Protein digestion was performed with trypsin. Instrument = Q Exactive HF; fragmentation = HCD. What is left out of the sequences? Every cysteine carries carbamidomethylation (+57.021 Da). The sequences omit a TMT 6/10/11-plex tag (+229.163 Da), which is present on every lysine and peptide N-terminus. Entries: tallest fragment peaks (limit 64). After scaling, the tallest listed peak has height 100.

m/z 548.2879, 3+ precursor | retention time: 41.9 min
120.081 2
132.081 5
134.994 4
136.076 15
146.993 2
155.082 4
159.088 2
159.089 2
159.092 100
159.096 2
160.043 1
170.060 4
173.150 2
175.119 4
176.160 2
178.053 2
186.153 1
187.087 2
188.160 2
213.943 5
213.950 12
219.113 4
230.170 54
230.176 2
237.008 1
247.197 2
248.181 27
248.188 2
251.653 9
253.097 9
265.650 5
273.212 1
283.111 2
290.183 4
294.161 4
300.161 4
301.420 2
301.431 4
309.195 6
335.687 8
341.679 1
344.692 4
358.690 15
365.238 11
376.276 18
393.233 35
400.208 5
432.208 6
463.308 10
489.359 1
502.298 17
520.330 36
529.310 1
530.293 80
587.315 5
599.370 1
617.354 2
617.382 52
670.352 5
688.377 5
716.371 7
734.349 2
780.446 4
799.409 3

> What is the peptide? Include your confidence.
YHWM[Oxidation]YPGSK - 99%

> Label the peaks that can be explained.
136.08 = Imm-Y | 155.08 = PG internal | 159.09 = Imm-W | 230.17 = whole tag | 265.65 = b2^2+ | 309.20 = y4^2+ | 358.69 = b3^2+ | 365.24 = a1 | 376.28 = y1 | 393.23 = b1 | 432.21 = b4^2+ | 463.31 = y2 | 502.30 = a2 | 520.33 = y3 | 530.29 = b2 | 599.37 = y4-H2O | 617.38 = y4 | 688.38 = a3 | 716.37 = b3 | 780.45 = y5 | 799.41 = b4-CH4SO

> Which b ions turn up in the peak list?
b1, b2, b3 and b4.

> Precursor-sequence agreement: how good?
The error is +2.4 ppm relative to the theoretical m/z of 548.2866.

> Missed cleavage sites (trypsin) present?
Zero.